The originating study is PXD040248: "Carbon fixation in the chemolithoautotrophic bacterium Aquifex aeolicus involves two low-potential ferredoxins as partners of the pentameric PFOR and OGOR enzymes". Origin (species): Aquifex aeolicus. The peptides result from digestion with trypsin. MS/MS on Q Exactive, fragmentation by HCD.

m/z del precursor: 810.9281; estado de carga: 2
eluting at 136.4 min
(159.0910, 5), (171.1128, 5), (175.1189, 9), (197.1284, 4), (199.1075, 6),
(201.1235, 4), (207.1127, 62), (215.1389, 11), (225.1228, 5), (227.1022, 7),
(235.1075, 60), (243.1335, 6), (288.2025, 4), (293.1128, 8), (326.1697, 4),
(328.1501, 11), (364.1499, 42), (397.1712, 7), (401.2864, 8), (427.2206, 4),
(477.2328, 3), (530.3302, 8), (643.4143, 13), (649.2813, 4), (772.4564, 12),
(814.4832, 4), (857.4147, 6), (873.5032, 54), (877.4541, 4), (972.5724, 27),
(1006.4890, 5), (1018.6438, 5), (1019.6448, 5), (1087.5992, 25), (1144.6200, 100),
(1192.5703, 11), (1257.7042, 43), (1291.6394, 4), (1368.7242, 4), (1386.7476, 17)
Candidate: AYELGDVTELELLR
How sure: 99%
Error: +0.6 ppm
Cleavages seen: 12 of 13
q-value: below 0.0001
Protein: TolC family protein (aq_467, O66768)
Residues: 22-35
Protein's organism: Aquifex aeolicus
Measured neutral mass: 1619.842 Da
Residues the ladder does not order: A1-Y2
Marked peaks:
175.1189	y1
288.2025	y2
401.2864	y3
530.3302	y4
643.4143	y5
772.4564	y6
873.5032	y7
972.5724	y8
1087.5992	y9
1144.6200	y10
1257.7042	y11
1386.7476	y12
235.1075	b2
364.1499	b3
477.2328	b4
649.2813	b6
1368.7242	y12-H2O
207.1127	a2
171.1128	internal-LG
201.1235	internal-VT
215.1389	internal-EL-CO
225.1228	internal-EL-H2O
243.1335	internal-EL
293.1128	internal-YE